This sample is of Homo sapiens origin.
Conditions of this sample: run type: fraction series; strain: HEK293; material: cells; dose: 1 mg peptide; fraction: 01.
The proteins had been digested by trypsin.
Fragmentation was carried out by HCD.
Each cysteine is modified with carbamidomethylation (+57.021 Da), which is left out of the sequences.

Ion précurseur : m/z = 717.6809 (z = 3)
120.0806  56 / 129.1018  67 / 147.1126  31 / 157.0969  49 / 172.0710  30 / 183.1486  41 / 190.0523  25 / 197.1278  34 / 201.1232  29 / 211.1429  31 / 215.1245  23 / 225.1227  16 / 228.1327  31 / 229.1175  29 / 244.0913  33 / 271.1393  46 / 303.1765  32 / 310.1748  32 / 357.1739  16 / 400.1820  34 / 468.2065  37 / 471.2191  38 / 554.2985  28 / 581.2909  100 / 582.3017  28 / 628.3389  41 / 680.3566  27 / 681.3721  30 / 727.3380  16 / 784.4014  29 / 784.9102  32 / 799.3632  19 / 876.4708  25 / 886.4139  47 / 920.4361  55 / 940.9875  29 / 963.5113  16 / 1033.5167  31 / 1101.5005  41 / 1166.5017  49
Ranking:
1. [-17.0265]-QLENLVQELSQSNMMLYK	firm, 99%
Mods: cyclisation to pyroglutamate on the N-terminus
Elemental formula: C93H151N23O31S2
Calculated mass: 2150.0388 Da
Mass error: -8.3 ppm
Bonds covered: 9 of 17
Protein match: HAUS augmin-like complex subunit 3 (HAUS3, Q68CZ6)
Residues: 404-421
Organism: Homo sapiens
Stretches of unproven order: Q1-L2, E3-N4, Q7-L9, S10-Q11, S12-M14, M15-L16
Annotation: 129.1018 y(1)-H2O | 147.1126 y(1) | 197.1278 a(2) | 225.1227 b(2) | 310.1748 y(2) | 357.1739 int. LEN | 468.2065 b(4) | 554.2985 y(4) | 581.2909 b(5) | 680.3566 b(6) | 727.3380 y(12)-H2O^2 | 886.4139 y(7) | 920.4361 b(8)-NH3 | 1033.5167 b(9)-NH3 | 1101.5005 y(9)